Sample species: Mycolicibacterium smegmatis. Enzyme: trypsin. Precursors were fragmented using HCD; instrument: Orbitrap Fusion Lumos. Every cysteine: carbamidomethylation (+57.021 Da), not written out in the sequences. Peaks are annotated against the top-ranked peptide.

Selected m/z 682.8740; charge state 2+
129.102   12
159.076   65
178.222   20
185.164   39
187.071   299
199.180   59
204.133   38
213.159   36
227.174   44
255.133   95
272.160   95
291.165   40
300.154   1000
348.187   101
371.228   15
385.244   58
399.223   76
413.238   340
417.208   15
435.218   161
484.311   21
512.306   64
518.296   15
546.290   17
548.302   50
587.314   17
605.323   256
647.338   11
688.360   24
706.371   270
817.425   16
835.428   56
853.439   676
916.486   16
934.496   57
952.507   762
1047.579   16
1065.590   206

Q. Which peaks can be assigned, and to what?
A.
ion	m/z
y2 +GK	204.133
y3 +S	291.165
y4 +G	348.187
y5 +S	435.218
y6 +L	548.302
y7 +G	605.323
y8 +T	706.371
y9 +F	853.439
y10 +V	952.507
y11 +I	1065.590
b2 +DA	187.071
b3 +L	300.154
b4 +I	413.238
b5 +V	512.306
y1-H2O	129.102
y5-H2O	417.208
y7-H2O	587.314
y8-H2O	688.360
y9-H2O	835.428
y10-H2O	934.496
y11-H2O	1047.579
a2	159.076
a3	272.160
a4	385.244
a5	484.311
IV-CO internal	185.164
LI-CO internal	199.180
IV internal	213.159
LI internal	227.174

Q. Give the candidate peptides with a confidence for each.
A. DALIVFTGLSGSGK (confidence 0.99)

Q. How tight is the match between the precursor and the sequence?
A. By calculation the m/z is 682.8746, which means an error of -0.9 ppm.

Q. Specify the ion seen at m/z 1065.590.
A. The ion y11 gives the peak at m/z 1065.590; it corresponds to the last 11 residues (IVFTGLSGSGK), charge 1+.